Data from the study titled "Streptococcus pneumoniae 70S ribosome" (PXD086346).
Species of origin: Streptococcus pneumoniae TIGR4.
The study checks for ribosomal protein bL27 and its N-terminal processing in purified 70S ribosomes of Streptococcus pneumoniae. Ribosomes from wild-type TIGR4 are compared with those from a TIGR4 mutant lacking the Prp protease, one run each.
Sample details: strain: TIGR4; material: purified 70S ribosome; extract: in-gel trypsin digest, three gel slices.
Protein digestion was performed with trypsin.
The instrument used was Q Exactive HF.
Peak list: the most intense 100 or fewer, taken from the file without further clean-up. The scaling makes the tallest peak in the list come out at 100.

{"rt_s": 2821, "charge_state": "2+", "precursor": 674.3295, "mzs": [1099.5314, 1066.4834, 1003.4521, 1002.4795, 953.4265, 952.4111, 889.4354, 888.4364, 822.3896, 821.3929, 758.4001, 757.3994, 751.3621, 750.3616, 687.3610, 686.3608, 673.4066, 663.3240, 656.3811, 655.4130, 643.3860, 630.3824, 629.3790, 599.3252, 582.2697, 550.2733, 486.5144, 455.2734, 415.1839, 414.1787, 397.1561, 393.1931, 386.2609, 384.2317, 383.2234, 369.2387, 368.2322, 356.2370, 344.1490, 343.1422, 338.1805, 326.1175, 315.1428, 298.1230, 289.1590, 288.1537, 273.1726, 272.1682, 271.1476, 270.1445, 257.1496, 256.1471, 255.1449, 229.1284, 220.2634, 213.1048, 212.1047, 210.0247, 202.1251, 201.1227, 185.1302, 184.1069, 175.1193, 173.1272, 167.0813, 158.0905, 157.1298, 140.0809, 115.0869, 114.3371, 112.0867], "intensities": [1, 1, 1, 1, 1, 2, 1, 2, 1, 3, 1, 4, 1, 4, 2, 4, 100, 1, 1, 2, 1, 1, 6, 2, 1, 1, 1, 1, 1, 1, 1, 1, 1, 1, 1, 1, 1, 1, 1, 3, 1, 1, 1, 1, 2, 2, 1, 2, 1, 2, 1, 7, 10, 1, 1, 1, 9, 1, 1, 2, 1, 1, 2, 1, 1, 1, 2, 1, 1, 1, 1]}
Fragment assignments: 112.0867 = immonium R-NH3; 158.0905 = y1-NH3; 175.1193 = y1; 185.1302 = b2; 393.1931 = y3; 550.2733 = y11-CH4SO^2+; 582.2697 = y11^2+; 599.3252 = y6-CH4SO; 663.3240 = y6; 686.3608 = y7-CH4SO; 687.3610 = y7-CH4SO 13C; 750.3616 = y7; 751.3621 = y7 13C; 757.3994 = y8-CH4SO; 758.4001 = y8-CH4SO 13C; 821.3929 = y8; 822.3896 = y8 13C; 888.4364 = y9-CH4SO; 889.4354 = y9-CH4SO 13C; 1002.4795 = y10-CH4SO; 1066.4834 = y10; 1099.5314 = y11-CH4SO
Peptide candidates:
#1 ALPNMASGNVAM[Oxidation]R | secure
Calculated mass: 1346.6435 Da
Mass error: +0.7 ppm
Intensity explained: 17%
Bonds covered: 7 of 12
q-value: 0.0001
Source protein: 3-oxoacyl-[acyl-carrier-protein] synthase 2 (fabF, A0A0H2UNK4)
Protein positions: 138-150
Organism: Streptococcus pneumoniae
Observed mass: 1346.644 Da